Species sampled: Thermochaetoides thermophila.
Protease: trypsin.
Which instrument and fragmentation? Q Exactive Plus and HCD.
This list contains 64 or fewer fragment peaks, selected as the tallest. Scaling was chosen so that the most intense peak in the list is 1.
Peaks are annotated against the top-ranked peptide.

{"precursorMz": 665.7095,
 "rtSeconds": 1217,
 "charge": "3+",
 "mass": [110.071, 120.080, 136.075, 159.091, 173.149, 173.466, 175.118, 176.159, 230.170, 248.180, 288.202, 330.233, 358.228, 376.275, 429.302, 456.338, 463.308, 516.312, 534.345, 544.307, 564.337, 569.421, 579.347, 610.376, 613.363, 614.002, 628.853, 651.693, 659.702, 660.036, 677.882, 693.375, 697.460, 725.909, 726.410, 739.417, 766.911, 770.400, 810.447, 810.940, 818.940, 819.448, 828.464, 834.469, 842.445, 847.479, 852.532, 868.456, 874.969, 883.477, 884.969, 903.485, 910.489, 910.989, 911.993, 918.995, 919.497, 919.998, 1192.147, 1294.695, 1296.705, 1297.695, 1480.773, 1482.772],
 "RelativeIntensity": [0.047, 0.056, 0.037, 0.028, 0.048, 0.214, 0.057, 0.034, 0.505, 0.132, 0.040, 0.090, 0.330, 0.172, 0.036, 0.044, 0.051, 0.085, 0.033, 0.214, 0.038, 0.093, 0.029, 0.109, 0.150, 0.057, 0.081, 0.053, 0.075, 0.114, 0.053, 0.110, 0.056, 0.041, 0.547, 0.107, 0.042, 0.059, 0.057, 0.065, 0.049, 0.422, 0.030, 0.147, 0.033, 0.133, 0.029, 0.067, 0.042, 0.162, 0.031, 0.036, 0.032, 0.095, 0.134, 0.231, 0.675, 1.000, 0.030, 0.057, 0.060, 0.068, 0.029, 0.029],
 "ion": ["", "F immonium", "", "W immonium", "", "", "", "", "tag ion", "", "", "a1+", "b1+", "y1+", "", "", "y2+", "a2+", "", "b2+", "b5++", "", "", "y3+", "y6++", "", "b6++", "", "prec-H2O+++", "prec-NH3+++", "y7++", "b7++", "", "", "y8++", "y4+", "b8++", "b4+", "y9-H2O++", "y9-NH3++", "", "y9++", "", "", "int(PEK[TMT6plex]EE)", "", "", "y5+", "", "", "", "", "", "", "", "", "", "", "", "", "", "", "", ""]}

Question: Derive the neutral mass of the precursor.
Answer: 1994.107 Da; that is (m/z − 1.00728) times 3.

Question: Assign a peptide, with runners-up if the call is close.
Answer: [TMT6plex]-QWPEK[TMT6plex]EEFSK[TMT6plex] (99%)

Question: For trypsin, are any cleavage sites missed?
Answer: Cleavage did not occur after K5; the total is 1.

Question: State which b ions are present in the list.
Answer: b1, b2, b4, b5, b6, b7 and b8.

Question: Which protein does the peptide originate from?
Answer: Mitochondrial respiratory chain complexes assembly protein rca1-like protein (CTHT_0029080, G0S820, Chaetomium thermophilum), residues 898 to 907.